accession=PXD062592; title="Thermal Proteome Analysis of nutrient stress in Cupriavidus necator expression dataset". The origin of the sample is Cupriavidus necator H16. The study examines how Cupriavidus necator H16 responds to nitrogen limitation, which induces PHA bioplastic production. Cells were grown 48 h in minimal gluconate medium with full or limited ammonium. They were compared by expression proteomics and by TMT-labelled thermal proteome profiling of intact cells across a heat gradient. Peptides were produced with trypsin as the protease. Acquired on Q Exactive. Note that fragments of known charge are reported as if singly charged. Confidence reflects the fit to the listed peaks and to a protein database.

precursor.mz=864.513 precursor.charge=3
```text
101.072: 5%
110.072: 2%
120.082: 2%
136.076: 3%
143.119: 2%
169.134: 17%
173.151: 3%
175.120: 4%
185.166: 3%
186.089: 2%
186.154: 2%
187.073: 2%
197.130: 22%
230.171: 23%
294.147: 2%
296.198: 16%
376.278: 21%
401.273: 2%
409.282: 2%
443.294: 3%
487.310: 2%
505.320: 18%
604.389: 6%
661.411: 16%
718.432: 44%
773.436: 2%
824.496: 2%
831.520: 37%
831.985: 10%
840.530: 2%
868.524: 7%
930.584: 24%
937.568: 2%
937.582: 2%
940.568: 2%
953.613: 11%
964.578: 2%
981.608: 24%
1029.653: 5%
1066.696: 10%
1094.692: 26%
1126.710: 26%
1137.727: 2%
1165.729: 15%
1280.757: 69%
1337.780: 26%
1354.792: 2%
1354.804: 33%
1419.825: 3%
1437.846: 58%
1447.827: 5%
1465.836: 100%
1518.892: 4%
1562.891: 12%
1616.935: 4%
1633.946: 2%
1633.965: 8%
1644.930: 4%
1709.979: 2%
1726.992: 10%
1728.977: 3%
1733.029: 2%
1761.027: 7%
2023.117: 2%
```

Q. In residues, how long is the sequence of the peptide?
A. Peptide length = 22 residues.

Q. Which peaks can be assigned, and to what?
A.
376.278 → y1 +K(+229.16)
505.320 → y2 +E
604.389 → y3 +V
661.411 → y4 +G
718.432 → y5 +G
831.520 → y6 +I
930.584 → y7 +V
1029.653 → y8 +V
1126.710 → y9 +P
443.294 → b2 +(+229.16)-GR
868.524 → b7
981.608 → b8 +L
1094.692 → b9 +I
1165.729 → b10 +A
1280.757 → b11 +D
1337.780 → b12 +G
1465.836 → b13 +Q
1562.891 → b14 +P
1761.027 → b16 +VV
937.568 → b17^2 +I
487.310 → y2-18
964.578 → b8-17
1447.827 → b13-18
773.436 → b14-17^2
1644.930 → b15-17
840.530 → a7
953.613 → a8
1066.696 → a9
1137.727 → a10
1437.846 → a13
1733.029 → a16
169.134 → PV-28 internal
186.089 → GQ internal
187.073 → AD internal
197.130 → PV internal
296.198 → PVV internal
409.282 → PVVI internal
101.072 → immonium Q
230.171 → whole tag

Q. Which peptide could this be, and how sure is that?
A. (+229.16)-GRPVGATLIADGQPVVIGGVEK(+229.16)
Certainty: 99%

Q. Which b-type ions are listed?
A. b2, b7, b8, b9, b10, b11, b12, b13, b14, b16 and b17.

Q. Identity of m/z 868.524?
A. m/z 868.524 is identified as b7, representing the first 7 residues (GRPVGAT), charge 1+.

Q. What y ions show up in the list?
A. y1, y2, y3, y4, y5, y6, y7, y8 and y9.

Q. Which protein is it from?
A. Leucine--tRNA ligase (leuS, Q0K707), residues 1085 to 1106.